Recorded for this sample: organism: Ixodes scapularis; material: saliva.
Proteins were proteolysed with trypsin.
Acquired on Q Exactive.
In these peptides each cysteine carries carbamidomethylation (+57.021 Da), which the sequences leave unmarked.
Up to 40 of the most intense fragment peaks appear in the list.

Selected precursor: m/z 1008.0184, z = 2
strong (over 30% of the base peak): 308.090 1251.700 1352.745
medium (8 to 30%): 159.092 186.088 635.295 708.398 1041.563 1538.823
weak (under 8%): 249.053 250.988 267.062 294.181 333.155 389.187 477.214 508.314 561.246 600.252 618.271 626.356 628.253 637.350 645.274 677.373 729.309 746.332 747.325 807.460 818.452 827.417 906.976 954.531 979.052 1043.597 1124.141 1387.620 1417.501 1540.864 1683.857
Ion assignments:
y2 +FK	294.181
y4 +TL	508.314
y5 +E	637.350
y6 +A	708.398
y7 +V	807.460
y8 +F	954.531
y9 +S	1041.563
y11 +PL	1251.700
y11^2+	626.356
y12 +T	1352.745
y13 +W	1538.823
b2 +AN	186.088
b3 +F	333.155
b5 +GS	477.214
y16-17^2+	906.976
b6-18	645.274
b7-18	746.332
imm W	159.092
Peptide: ANFGSWTPLSFVAETLFK (prob. 99%)
Mass error: +1.1 ppm; Share of listed intensity explained: 65%; Bond coverage: 12 of 17; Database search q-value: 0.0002; Protein: Dihydropteridine reductase, putative (IscW_ISCW022552, B7QAP3); Location: 191-208; Species: Ixodes scapularis; Observed mass: 2014.022 Da; Order not shown by the fragments: A1-N2, G4-S5, P8-L9, T15-L16, F17-K18